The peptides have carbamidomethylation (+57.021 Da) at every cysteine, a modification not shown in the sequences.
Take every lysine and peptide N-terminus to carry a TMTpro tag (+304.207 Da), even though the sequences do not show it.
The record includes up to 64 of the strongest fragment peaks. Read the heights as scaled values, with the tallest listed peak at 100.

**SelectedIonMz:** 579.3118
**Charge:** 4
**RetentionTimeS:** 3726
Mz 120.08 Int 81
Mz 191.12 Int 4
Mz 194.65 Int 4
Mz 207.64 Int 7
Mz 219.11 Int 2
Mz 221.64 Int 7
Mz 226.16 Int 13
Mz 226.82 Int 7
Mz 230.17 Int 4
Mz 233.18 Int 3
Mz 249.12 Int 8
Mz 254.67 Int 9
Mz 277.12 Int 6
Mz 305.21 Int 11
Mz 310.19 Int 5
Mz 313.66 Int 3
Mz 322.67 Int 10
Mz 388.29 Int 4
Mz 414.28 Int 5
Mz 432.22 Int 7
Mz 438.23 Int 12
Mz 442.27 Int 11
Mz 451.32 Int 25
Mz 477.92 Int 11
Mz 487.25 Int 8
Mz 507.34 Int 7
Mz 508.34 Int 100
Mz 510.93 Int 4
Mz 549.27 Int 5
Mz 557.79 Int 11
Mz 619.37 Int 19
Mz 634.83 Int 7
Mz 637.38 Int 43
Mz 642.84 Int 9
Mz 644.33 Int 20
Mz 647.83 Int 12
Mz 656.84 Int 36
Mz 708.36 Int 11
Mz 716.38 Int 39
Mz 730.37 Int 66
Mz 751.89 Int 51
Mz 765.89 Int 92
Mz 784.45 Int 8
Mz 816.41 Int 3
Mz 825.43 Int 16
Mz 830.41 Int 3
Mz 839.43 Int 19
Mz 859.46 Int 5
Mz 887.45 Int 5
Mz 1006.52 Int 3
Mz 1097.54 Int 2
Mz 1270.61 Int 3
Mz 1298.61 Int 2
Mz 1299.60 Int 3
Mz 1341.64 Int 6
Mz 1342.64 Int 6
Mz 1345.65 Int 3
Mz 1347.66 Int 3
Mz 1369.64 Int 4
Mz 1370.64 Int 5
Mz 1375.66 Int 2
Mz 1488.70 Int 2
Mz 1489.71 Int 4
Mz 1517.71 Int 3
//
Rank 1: HSDWQRPTFAFEGK
Match confidence: almost certain
Modified residues: only the fixed ones | Theoretical neutral mass: 2313.2151 Da | Precursor mass error: +1.3 ppm | Backbone bonds with an ion: 10 of 13 | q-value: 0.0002 | Order taken from the database: S2-D3, Q5-R6, P7-T8
Ions assigned: 451.32 (y1), 226.16 (y1^2), 508.34 (y2), 254.67 (y2^2), 637.38 (y3), 784.45 (y4), 442.27 (b1), 221.64 (b1^2), 644.33 (b3), 322.67 (b3^2), 830.41 (b4), 557.79 (b6^2), 656.84 (b8^2), 438.23 (b8^3), 730.37 (b9^2), 487.25 (b9^3), 765.89 (b10^2), 510.93 (b10^3), 839.43 (b11^2), 619.37 (y3-H2O), 310.19 (y3-H2O^2), 313.66 (b3-H2O^2), 1097.54 (b6-NH3), 549.27 (b6-NH3^2), 647.83 (b8-H2O^2), 414.28 (a1), 191.12 (int. FA-CO), 219.11 (int. FA), 249.12 (int. TF), 277.12 (int. FE), 120.08 (imm(F)), 305.21 (whole tag)

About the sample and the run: The proteins were cleaved with trypsin. The experiment used Orbitrap Fusion Lumos as its mass spectrometer.